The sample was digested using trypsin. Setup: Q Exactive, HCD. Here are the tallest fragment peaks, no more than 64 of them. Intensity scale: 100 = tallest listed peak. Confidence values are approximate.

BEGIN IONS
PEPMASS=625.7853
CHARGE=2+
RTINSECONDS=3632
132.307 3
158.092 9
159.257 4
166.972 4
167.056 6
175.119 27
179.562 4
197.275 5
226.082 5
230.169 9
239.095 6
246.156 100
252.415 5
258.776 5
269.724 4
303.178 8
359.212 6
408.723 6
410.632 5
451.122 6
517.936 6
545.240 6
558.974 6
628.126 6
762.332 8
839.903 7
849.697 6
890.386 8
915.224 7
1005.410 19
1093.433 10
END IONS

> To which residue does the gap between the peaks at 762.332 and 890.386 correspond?
Spacing 128.054 -> glutamine (Q), residue mass 128.059.

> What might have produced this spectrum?
[TMT6plex]-EC[Carbamidomethyl]ENQDAR - 99%

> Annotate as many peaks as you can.
y2: 246.156
y1: 175.119
b6: 1005.410
whole tag: 230.169
y1-NH3: 158.092
b4: 762.332
b5: 890.386
b1: 359.212